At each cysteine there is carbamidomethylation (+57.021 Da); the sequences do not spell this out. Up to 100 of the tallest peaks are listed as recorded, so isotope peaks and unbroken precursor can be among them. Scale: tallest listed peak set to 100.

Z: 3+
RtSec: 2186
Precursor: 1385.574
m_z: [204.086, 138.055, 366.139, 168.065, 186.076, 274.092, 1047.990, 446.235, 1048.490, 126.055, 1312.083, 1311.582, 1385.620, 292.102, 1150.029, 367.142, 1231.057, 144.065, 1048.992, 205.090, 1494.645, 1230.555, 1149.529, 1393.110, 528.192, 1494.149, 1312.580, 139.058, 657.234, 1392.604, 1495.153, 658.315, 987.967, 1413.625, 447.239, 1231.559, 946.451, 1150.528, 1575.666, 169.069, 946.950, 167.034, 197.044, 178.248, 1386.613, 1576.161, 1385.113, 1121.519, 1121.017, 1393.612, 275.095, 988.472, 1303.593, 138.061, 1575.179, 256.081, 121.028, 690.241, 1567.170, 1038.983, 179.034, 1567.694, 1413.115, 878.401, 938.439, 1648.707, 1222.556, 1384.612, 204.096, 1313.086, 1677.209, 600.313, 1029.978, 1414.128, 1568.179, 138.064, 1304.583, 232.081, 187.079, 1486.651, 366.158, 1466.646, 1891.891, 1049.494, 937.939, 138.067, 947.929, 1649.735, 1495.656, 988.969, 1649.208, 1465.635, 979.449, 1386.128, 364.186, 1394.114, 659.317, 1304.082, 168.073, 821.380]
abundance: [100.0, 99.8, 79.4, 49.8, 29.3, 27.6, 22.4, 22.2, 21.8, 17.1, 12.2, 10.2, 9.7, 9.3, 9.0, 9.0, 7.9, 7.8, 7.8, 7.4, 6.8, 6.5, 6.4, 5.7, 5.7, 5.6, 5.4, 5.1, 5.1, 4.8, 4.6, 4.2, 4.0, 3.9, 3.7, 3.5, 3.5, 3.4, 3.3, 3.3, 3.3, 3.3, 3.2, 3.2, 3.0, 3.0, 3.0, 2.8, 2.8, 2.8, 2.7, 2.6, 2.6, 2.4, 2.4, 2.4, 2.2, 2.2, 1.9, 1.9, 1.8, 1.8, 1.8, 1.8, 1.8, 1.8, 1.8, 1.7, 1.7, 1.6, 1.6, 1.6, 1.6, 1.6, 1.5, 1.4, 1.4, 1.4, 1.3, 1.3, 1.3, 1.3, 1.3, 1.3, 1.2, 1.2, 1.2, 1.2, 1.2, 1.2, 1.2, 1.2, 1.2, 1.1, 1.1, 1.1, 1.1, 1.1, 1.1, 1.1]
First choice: TVYVHAN(HexNAc5Hex5Fuc1NeuAc1)QTGYPDPSSR [high, 90%]
From protein: Aggrecan core protein (ACAN, P16112); Protein positions: 327-343; Protein's organism: Homo sapiens; Observed mass: 4153.700 Da; Order taken from the database: T1-Y3, V4-H5, A6-Q8, P12-D13, P14-R17
Assignments: 446.24: y4, 658.32: y6 +PD, 821.38: y7 +Y, 878.40: y8 +G, 979.45: y9 +T, 364.19: b3 +TVY, 600.31: b5 +VH, 138.06: ox HexNAc fragment, 144.07: ox HexNAc fragment, 168.07: ox HexNAc-2H2O, 186.08: ox HexNAc-H2O, 204.09: ox HexNAc, 274.09: ox NeuAc-H2O, 292.10: ox NeuAc, 366.14: ox HexHexNAc, 528.19: ox Hex2HexNAc, 657.23: ox HexHexNAcNeuAc, 946.45: Y0(2+), 1047.99: Y1(2+), 1121.02: Y1+Fuc(2+), 1149.53: Y2(2+), 1222.56: Y2+Fuc(2+), 1230.56: Y3(2+), 1311.58: Y4(2+), 1392.60: Y5(2+), 1891.89: Y0, 169.07: ox HexNAc-2H2O iso1, 187.08: ox HexNAc-H2O iso1, 205.09: ox HexNAc iso1, 275.10: ox NeuAc-H2O iso1, 367.14: ox HexHexNAc iso1, 447.24: y4 iso1, 659.32: y6 iso1, 946.95: Y0(2+) iso1, 1048.49: Y1(2+) iso1, 1048.99: Y1(2+) iso2, 1049.49: Y1(2+) iso3, 1121.52: Y1+Fuc(2+) iso1, 1150.03: Y2(2+) iso1, 1150.53: Y2(2+) iso2, 1231.06: Y3(2+) iso1, 1231.56: Y3(2+) iso2, 1312.08: Y4(2+) iso1, 1312.58: Y4(2+) iso2, 1313.09: Y4(2+) iso3, 1393.11: Y5(2+) iso1, 1393.61: Y5(2+) iso2, 1394.11: Y5(2+) iso3

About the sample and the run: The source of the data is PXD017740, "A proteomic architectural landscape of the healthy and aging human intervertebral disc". This one is from Homo sapiens. Sample details: material: intervertebral disc; extract: 4M guanidine hydrochloride extract, tryptic peptides; fraction: high pH reversed-phase fraction 2. The peptides result from digestion with trypsin. Fragmentation by HCD; spectra measured on Orbitrap Fusion Lumos.